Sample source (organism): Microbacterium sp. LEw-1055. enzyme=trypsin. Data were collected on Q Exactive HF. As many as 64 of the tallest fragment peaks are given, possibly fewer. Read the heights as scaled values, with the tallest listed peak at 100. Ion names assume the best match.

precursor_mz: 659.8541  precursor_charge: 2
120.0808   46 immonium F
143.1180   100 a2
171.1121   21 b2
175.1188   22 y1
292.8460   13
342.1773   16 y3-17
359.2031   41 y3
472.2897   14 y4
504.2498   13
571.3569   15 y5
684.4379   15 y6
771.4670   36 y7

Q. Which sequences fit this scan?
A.
  AVDDFSLVIPSR (prob. 85%)
  AVDDFSLVLPSR (prob. 10%)
The sequence fits with Ile and with Leu.

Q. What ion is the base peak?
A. The ion at m/z 143.1180 is a2, corresponding to the first 2 residues (AV), charge 1+, minus CO.

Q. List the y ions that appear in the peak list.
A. y1, y3, y4, y5, y6 and y7.

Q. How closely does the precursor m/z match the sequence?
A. The deviation from the calculated m/z of 659.8537 is +0.6 ppm.

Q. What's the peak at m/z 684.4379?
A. The peak at m/z 684.4379 is y6: the last 6 residues (LVIPSR), charge 1+.